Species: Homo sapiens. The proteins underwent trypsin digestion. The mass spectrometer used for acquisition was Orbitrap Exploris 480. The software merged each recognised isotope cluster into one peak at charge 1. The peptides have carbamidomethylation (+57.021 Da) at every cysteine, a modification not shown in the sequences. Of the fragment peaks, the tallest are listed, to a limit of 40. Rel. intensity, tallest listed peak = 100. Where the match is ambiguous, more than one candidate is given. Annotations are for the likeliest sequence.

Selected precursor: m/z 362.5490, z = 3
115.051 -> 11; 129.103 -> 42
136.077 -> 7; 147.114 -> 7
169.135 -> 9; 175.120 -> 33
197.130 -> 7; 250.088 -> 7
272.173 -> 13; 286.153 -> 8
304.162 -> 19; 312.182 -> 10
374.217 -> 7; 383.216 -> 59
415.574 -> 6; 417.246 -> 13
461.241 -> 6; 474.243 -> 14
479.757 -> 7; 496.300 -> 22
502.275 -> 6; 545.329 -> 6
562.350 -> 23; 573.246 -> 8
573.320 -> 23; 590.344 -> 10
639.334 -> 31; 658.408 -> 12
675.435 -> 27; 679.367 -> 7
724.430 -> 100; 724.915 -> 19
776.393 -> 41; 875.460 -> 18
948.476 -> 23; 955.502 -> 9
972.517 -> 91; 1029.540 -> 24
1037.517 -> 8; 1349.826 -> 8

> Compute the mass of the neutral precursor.
A neutral mass of 1084.625 Da follows from (m/z − 1.00728) × 3.

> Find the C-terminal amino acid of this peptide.
The residue is arginine (R).

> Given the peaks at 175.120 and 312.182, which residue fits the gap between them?
The difference is 137.062, which corresponds to histidine (H), residue mass 137.059.

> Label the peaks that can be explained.
383.216 [y3], 175.120 [y1], 573.320 [b5-NH3], 562.350 [a5], 496.300 [y4], 312.182 [y2], 590.344 [b5]

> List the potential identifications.
HKPNLIAHR
Confidence: very strong

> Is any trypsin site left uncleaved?
There are none.

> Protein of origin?
DNA-binding protein REPIN1 (REPIN1, Q9BWE0), residues 247 to 255.

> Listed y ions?
y1, y2, y3 and y4.

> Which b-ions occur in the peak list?
b5.